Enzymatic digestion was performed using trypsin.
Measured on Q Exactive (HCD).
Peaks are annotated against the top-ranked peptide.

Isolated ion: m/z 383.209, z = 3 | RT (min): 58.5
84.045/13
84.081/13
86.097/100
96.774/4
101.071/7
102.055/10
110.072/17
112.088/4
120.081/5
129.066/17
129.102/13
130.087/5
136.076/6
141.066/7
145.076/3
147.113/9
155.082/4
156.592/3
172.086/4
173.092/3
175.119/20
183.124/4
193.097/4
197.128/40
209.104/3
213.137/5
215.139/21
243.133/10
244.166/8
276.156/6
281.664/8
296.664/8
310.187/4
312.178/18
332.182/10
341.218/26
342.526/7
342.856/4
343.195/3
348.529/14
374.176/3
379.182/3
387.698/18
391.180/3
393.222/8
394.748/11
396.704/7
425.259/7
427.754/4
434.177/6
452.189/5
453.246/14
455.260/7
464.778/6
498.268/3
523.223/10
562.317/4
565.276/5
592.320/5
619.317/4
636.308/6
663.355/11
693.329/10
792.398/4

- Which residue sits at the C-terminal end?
  K, that is, lysine.

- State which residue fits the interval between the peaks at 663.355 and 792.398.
  With a residue mass of 129.043, glutamate (E) matches the gap of 129.043.

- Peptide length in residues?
  10 residues long.

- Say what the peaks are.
    84.05 E-H2O immonium
  84.08 K-NH3 immonium
  86.10 L/I immonium
  102.06 a1
  110.07 H immonium
  129.10 y1-H2O
  130.09 y1-NH3
  147.11 y1
  209.10 internal-AH
  215.14 a2
  243.13 b2
  244.17 y2
  296.66 y5(2+)
  332.18 y6(2+)
  341.22 y3
  387.70 y7-H2O(2+)
  396.70 y7(2+)
  452.19 internal-EAHN
  453.25 y8(2+)
  455.26 y4
  592.32 y5
  663.36 y6
  792.40 y7

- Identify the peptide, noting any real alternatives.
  {"EILEAHNPPK": "confident"}